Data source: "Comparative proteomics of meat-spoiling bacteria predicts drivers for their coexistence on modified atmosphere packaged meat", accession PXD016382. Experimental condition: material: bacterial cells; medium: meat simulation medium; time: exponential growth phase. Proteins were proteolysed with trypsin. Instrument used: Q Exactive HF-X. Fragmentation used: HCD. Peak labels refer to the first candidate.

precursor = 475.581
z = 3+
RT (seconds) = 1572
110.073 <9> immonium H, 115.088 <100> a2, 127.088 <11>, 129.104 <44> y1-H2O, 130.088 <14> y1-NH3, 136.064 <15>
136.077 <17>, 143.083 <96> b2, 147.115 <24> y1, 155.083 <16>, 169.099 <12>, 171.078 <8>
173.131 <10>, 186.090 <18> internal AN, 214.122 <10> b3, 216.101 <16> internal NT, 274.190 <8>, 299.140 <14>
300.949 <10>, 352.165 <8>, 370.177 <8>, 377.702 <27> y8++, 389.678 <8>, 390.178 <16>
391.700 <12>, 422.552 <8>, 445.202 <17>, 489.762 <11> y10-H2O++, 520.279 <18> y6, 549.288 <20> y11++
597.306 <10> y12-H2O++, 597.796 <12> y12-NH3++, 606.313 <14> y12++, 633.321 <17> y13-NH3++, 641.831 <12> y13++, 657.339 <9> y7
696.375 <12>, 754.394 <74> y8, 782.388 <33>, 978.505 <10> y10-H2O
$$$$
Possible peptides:
1. AAANTT(fo)LPHSSGAAK - 50%
2. AAANT(fo)TLPHSSGAAK - 40%
The fragments leave the site open.
Observed mass: 1423.721 Da